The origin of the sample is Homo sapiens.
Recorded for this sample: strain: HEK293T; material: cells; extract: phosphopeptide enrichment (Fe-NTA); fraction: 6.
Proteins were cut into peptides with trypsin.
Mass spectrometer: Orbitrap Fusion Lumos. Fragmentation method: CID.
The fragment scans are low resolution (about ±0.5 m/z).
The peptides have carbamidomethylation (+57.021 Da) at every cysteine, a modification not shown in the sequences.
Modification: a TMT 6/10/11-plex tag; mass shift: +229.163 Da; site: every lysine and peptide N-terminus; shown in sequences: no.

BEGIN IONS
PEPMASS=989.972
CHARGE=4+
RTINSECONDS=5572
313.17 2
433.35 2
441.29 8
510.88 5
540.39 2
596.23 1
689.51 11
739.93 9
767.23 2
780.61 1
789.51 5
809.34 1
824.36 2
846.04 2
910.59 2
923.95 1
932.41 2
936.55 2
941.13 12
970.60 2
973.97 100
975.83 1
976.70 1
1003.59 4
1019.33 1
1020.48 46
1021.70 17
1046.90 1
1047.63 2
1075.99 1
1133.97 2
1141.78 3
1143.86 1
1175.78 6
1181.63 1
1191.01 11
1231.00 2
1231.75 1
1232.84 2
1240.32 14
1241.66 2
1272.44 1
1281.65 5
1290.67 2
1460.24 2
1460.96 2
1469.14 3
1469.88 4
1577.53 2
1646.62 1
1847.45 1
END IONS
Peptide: FFTTGS[Phospho]DSESES[Phospho]SLSGEELVTKPVGGNYGK (10%); alternatively FFTTGS[Phospho]DSESESS[Phospho]LSGEELVTKPVGGNYGK (10%); alternatively FFTT[Phospho]GSDSESES[Phospho]SLSGEELVTKPVGGNYGK (5%); alternatively FFTT[Phospho]GSDSESESS[Phospho]LSGEELVTKPVGGNYGK (5%); alternatively other (70%)
Neutral mass: 3955.859 Da
Peak annotations (best match): 510.88 y8²⁺, 689.51 y9²⁺, 739.93 y10²⁺, 789.51 y11²⁺, 824.36 y6, 1020.48 y8, 1141.78 b19-H3PO4²⁺, 1240.32 b20²⁺, 1290.67 b21²⁺, 1460.24 b22-H2O²⁺